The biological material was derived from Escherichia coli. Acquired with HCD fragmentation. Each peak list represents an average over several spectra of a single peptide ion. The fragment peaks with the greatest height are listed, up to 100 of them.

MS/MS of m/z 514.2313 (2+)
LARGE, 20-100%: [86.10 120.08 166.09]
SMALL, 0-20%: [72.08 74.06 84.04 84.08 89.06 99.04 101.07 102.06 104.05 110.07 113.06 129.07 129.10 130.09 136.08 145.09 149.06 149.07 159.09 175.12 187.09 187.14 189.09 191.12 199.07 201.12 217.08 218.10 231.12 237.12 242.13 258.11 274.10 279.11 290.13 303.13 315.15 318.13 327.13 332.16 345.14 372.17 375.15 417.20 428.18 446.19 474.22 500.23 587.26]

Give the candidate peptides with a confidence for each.
WMVTSEGAF (0.99)

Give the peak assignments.
120.08 -> imm(F), 166.09 -> y1, 318.13 -> b2, 159.09 -> imm(W), 290.13 -> a2, 72.08 -> imm(V), 102.06 -> imm(E), 237.12 -> y2, 274.10 -> int(SEG), 201.12 -> int(VT), 101.07 -> int(GA-28), 417.20 -> b3, 217.08 -> int(SE), 129.07 -> int(GA), 74.06 -> imm(T), 84.04 -> imm(E-18), 375.15 -> int(TSEG), 332.16 -> int(MVT), 345.14 -> int(SEGA), 104.05 -> imm(M), 199.07 -> int(SE-18), 231.12 -> int(MV), 258.11 -> int(EGA), 500.23 -> b4-18, 189.09 -> int(TS), 587.26 -> b5-18